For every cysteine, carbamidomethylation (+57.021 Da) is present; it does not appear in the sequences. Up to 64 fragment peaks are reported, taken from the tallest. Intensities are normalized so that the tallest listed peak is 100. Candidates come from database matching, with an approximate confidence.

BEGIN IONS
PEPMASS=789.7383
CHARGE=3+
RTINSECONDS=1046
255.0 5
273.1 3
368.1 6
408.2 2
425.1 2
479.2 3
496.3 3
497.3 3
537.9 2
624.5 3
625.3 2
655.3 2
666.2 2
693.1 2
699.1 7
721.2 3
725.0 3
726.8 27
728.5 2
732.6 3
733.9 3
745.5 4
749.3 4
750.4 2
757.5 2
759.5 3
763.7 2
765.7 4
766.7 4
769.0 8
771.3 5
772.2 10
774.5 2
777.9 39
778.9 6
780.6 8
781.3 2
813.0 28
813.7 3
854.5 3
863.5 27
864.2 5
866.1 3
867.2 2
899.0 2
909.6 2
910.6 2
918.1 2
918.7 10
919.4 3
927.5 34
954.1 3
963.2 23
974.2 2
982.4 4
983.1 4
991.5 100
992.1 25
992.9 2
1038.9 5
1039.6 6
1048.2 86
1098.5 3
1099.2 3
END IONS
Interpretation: NGTLGAQTGTTQYNAVKNQTTAK - 99%
Modified residues: none
Precursor error: +4.4 ppm
Intensity explained: 62%
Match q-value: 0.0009
Protein match: Glutamine ABC transporter, substrate binding and permease protein (glnPH2, F9UQ58)
Protein positions: 153-175
Organism: Lactiplantibacillus plantarum
Neutral mass: 2366.193 Da
Order taken from the database: N1-G2, G9-T10, T11-K23
Peak annotations: 255.0 is b3-H2O | 273.1 is b3 | 368.1 is b4-H2O | 496.3 is b6-H2O | 497.3 is b6-NH3 | 726.8 is y21-H2O+++ | 733.9 is y13++ | 813.0 is y15++ | 863.5 is y16++ | 918.7 is y17-H2O++ | 927.5 is y17++ | 963.2 is y18++ | 991.5 is y19++ | 1048.2 is y20++ | 1098.5 is y21++

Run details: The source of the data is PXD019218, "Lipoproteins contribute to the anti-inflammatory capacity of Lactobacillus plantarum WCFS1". Material from Lactiplantibacillus plantarum WCFS1 was analysed. The proteins underwent trypsin digestion. Instrument: LTQ Orbitrap, CID. MS2 resolution: low (0.5 m/z tolerance).